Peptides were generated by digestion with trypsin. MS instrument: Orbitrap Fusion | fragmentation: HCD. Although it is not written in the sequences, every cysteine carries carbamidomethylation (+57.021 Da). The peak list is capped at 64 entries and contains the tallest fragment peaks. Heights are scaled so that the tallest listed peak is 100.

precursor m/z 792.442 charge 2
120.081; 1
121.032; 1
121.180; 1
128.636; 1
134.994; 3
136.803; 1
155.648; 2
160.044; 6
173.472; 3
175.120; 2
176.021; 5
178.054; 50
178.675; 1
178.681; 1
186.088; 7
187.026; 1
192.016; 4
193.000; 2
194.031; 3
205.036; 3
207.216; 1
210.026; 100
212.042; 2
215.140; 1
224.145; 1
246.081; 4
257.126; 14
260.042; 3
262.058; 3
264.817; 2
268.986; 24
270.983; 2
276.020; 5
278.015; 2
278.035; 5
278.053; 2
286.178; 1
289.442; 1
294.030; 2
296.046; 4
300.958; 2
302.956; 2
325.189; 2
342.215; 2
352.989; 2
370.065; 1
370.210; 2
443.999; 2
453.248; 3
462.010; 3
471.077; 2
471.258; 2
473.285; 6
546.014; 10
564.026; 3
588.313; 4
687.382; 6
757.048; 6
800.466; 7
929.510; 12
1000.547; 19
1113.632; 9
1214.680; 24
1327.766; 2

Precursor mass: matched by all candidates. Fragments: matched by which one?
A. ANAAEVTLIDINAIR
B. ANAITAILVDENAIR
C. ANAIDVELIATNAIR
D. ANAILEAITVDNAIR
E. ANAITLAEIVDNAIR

Candidate E: ANAITLAEIVDNAIR. b and y ions that find a matching peak: 5 for A, 10 for B, 7 for C, 9 for D and 14 for E.

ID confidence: 0.99
Labelled peaks: 1214.680 is y(11) | 1000.547 is y(9) | 257.126 is b(3) | 929.510 is y(8) | 1113.632 is y(10) | 186.088 is b(2) | 800.466 is y(7) | 687.382 is y(6) | 473.285 is y(4) | 588.313 is y(5) | 453.248 is b(5)-H2O | 471.258 is b(5) | 1327.766 is y(12) | 175.120 is y(1) | 342.215 is y(3)-NH3 | 370.210 is b(4) | 286.178 is internal AIT